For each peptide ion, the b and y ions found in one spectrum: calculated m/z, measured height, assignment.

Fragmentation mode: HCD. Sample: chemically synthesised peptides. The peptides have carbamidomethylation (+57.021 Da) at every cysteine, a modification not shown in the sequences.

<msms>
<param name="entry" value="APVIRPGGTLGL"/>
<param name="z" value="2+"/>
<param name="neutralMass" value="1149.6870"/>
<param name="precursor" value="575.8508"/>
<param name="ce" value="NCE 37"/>
<m_z>132.1019 169.0972 189.1234 268.1656 302.2074 374.7269 381.2496 425.2507 442.2716 460.2766 481.7927 510.3035 537.3508 540.3322 614.3508 691.4250 748.4464 770.4519 849.4941 883.5359 962.5782 982.6044 1019.5997 1079.6571</m_z>
<rel>57 75 89 29 8 1 6 9 1 1 1 1 35 5 26 2 10 46 69 100 24 96 26 18</rel>
<ann>"y1" "b2" "y2" "b3" "y3" "b8^2" "b4" "b9^2" "y9^2" "y5" "b10^2" "b11^2" "b5" "y11^2" "y7" "b7" "b8" "y8" "b9" "y9" "b10" "y10" "b11" "y11"</ann>
</msms>

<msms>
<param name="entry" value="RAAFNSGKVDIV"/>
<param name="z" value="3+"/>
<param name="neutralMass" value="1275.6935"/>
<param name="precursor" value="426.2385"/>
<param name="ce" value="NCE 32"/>
<m_z>118.0863 299.1826 446.2510 466.2591 523.7725 560.2939 580.3146 647.3260 704.3475 832.4424</m_z>
<rel>100 35 39 25 88 33 9 15 93 23</rel>
<ann>"y1" "b3" "b4" "b9^2" "b10^2" "b5" "b11^2" "b6" "b7" "b8"</ann>
</msms>

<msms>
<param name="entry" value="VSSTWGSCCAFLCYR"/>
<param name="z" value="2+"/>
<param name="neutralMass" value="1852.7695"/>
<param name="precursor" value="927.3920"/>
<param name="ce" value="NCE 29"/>
<m_z>175.1190 187.1077 338.1823 375.1874 498.2129 561.2667 611.2970 740.3019 758.3654 790.8258 829.4025 834.3418 877.8578 989.4332 1149.4639 1236.4958 1293.5173 1479.5967</m_z>
<rel>18 9 16 2 41 3 32 24 22 7 16 5 2 30 25 30 100 20</rel>
<ann>"y1" "b2" "y2" "b4" "y3" "b5" "y4" "y11^2" "y5" "y12^2" "y6" "y13^2" "y14^2" "y7" "y8" "y9" "y10" "y11"</ann>
</msms>

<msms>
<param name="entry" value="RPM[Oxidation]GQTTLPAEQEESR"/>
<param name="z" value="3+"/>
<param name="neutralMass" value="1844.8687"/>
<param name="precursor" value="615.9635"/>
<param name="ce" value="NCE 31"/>
<m_z>175.1190 254.1611 262.1510 293.6419 344.1658 391.1936 394.6896 401.1966 451.2317 473.2173 499.7580 520.2361 529.7593 586.2766 648.2947 687.3243 777.3373 788.3719 848.3745 901.4560 945.4272 1058.5112 1159.5590</m_z>
<rel>1 2 6 1 1 4 4 1 5 57 1 6 5 5 10 4 16 29 20 39 100 6 1</rel>
<ann>"y1" "b2" "y2" "b5^2" "b6^2" "y3" "b7^2" "b3" "b8^2" "y8^2" "b9^2" "y4" "y9^2" "b5" "y5" "b6" "y6" "b7" "y7" "b8" "y8" "y9" "y10"</ann>
</msms>

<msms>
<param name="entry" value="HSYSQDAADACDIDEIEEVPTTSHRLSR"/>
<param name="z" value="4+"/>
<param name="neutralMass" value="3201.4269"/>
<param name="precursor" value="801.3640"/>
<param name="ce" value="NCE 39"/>
<m_z>175.1190 225.0982 262.1510 359.6432 375.2350 388.1616 395.1617 430.6803 475.1936 527.7913 577.3254 603.2521 641.8467 706.3680 718.2791 762.9101 789.3162 827.4314 860.3533 884.9448 941.4869 975.3802 999.0004 1046.4174 1054.5752 1321.4750</m_z>
<rel>100 63 14 24 16 27 16 15 23 90 44 19 42 52 91 53 49 65 32 68 29 49 33 26 43 20</rel>
<ann>"y1" "b2" "y2" "b6^2" "y3" "b3" "b7^2" "b8^2" "b4" "y9^2" "y10^2" "b5" "y11^2" "y12^2" "b6" "y13^2" "b7" "y14^2" "b8" "y15^2" "y16^2" "b9" "y17^2" "b10" "y9" "b12"</ann>
</msms>

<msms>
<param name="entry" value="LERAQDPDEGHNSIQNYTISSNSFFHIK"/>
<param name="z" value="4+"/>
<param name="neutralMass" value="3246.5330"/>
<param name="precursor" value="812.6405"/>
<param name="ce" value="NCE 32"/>
<m_z>147.1128 260.1969 357.1825 397.2558 399.2350 544.3242 598.3307 624.7838 681.8053 690.3155 691.3926 713.0202 713.3577 725.3213 778.4246 781.8633 845.8926 892.4676 902.9141 979.4996 984.4457 1066.5316 1179.6157 1280.6633</m_z>
<rel>26 13 7 24 6 21 13 10 26 18 12 8 100 54 20 49 70 26 88 37 29 85 29 21</rel>
<ann>"y1" "y2" "b6^2" "y3" "b3" "y4" "b5" "b11^2" "b12^2" "b18^3" "y5" "y18^3" "b6" "b13^2" "y6" "b14^2" "b15^2" "y7" "b16^2" "y8" "b17^2" "y9" "y10" "y11"</ann>
</msms>

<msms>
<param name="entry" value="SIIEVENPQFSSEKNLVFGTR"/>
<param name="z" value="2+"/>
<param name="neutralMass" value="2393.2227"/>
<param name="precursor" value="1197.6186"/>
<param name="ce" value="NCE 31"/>
<m_z>175.1190 201.1234 314.2074 333.1881 443.2500 480.2565 542.3184 579.3250 671.3610 692.4090 785.4039 805.4203 806.4519 862.4418 926.9630 934.5469 976.4973 1041.0186 1063.5895 1097.5605 1150.6215 1157.5837 1237.6536 1384.7219 1512.7805 1609.8333 1723.8762 1852.9188</m_z>
<rel>13 42 42 27 100 57 41 26 28 18 12 80 23 64 22 27 31 18 12 21 27 4 55 30 5 86 14 12</rel>
<ann>"y1" "b2" "b3" "y3" "b4" "y4" "b5" "y5" "b6" "y6" "b7" "y14^2" "y7" "y15^2" "y16^2" "y8" "y17^2" "y18^2" "y9" "y19^2" "y10" "b10" "y11" "y12" "y13" "y14" "y15" "y16"</ann>
</msms>

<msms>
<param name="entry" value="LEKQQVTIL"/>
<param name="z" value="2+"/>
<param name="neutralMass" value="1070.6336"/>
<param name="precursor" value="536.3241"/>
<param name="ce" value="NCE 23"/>
<m_z>132.1019 243.1339 245.1860 346.2336 414.2347 445.3021 470.7767 499.2875 627.3461 726.4145 827.4622 829.5142 958.5568</m_z>
<rel>51 37 82 22 42 10 41 6 17 53 100 50 12</rel>
<ann>"y1" "b2" "y2" "y3" "b7^2" "y4" "b8^2" "b4" "b5" "b6" "b7" "y7" "y8"</ann>
</msms>

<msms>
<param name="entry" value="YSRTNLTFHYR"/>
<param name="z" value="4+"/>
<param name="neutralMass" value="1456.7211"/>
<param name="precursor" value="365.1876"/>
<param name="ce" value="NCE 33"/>
<m_z>175.1190 208.1080 238.1242 251.1026 311.6584 338.1823 362.1823 407.2037 418.7167 418.7243 432.2266 475.2412 508.2514 526.2696 622.3096 723.3573 735.3784 836.4261 836.4413</m_z>
<rel>54 2 57 1 18 79 7 2 2 2 13 100 2 1 81 29 1 3 3</rel>
<ann>"y1" "y4^3" "y3^2" "b2" "y4^2" "y2" "y5^2" "b3" "b7^2" "y6^2" "y10^3" "y3" "b4" "y8^2" "y4" "y5" "b6" "b7" "y6"</ann>
</msms>

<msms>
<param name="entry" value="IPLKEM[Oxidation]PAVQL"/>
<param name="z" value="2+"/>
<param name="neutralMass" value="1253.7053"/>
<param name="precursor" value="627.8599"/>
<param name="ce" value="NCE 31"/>
<m_z>132.1019 211.1441 260.1605 413.2306 448.7491 498.2834 527.3188 562.3126 571.3179 728.4011 896.4910 995.5594 1044.5758</m_z>
<rel>26 28 78 15 100 45 26 22 37 40 30 66 21</rel>
<ann>"y1" "b2" "y2" "b7^2" "b8^2" "b9^2" "y5" "b10^2" "y10^2" "b6" "b8" "b9" "y9"</ann>
</msms>

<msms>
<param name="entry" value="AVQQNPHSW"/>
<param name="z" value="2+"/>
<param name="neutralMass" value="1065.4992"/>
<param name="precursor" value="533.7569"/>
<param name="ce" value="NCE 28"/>
<m_z>171.1128 205.0972 292.1292 299.1714 320.6455 384.6748 388.1959 427.2299 429.1881 448.7041 498.2383 526.2408 541.2729 640.2838 768.3423 775.3846 896.4009 995.4694</m_z>
<rel>74 7 17 37 3 1 1 9 47 69 18 100 12 48 71 3 88 2</rel>
<ann>"b2" "y1" "y2" "b3" "y5^2" "y6^2" "b7^2" "b4" "y3" "y7^2" "y8^2" "y4" "b5" "y5" "y6" "b7" "y7" "y8"</ann>
</msms>

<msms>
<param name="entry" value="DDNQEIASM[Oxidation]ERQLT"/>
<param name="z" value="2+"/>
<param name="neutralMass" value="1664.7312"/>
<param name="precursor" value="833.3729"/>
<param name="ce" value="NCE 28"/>
<m_z>120.0655 231.0612 233.1496 345.1041 361.2082 473.1627 517.3093 602.2053 646.3519 653.2724 661.3245 715.2893 717.3017 718.3459 773.8438 786.3264 793.3873 873.3585 880.4193 951.4564 1020.3939 1064.5405 1149.4364 1193.5830 1305.5376 1321.6416 1433.5962</m_z>
<rel>3 10 6 15 2 28 16 63 19 7 2 19 12 2 9 8 14 2 58 100 1 49 1 23 4 2 3</rel>
<ann>"y1" "b2" "y2" "b3" "y3" "b4" "y4" "b5" "y5" "b11^2" "y11^2" "b6" "b12^2" "y12^2" "b13^2" "b7" "y6" "b8" "y7" "y8" "b9" "y9" "b10" "y10" "b11" "y11" "b12"</ann>
</msms>

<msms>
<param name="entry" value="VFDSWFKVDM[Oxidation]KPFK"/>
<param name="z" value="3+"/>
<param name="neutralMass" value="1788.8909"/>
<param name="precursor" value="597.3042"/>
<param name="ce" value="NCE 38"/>
<m_z>147.1128 247.1441 294.1812 333.6858 362.1711 391.2340 449.2031 504.7810 519.3289 578.3152 635.2824 666.3643 671.3549 714.8708 772.3843 781.3913 845.9185 880.4597 910.4457 1008.5547 1155.6230</m_z>
<rel>25 16 25 1 4 100 2 8 13 10 2 21 5 9 7 19 7 27 7 20 10</rel>
<ann>"y1" "b2" "y2" "y5^2" "b3" "y3" "b4" "y8^2" "y4" "y9^2" "b5" "y5" "y10^2" "y11^2" "y12^2" "y6" "y13^2" "y7" "b7" "y8" "y9"</ann>
</msms>